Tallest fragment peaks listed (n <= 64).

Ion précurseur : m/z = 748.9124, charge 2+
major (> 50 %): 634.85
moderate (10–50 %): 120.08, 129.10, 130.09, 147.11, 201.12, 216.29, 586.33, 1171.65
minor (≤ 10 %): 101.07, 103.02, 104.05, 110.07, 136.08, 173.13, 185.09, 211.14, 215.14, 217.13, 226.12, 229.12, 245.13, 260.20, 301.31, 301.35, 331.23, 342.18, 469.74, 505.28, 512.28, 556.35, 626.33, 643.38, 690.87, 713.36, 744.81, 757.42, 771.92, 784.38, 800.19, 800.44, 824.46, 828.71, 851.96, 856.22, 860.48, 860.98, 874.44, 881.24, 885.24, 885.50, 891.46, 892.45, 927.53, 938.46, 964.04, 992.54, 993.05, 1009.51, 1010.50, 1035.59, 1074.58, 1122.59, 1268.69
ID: DLPPFGINSPQALK (near certain, 99%)
PTMs: none
Formula: C69H109N17O20
Error: +4.5 ppm
Bond coverage: 10 of 13
Source protein: Rap guanine nucleotide exchange factor 2 (Rapgef2, Q8CHG7)
Neutral mass: 1495.810 Da
Stretches of unproven order: D1-L2, G6-I7, P10-Q11
Identified fragments:
101.07,imm(Q)
120.08,imm(F)
129.10,y1-18
130.09,y1-17
147.11,y1
185.09,int(SP)
201.12,a2
211.14,int(LP)
217.13,int(PF-28)
226.12,int(PQ)
229.12,b2
245.13,int(PF)
260.20,y2
331.23,y3
342.18,int(PPF)
556.35,y5
586.33,y11^2
626.33,y12-17^2
634.85,y12^2
643.38,y6
757.42,y7
927.53,y9
1074.58,y10
1171.65,y11
1268.69,y12

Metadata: Sample from Mus musculus. Sample conditions: strain: C57BL/10J; extract: SDS lysate, MED FASP LysC and trypsin digest. Proteins were subjected to digestion with trypsin. Peptides were fragmented with HCD and the spectra were recorded on Q Exactive HF.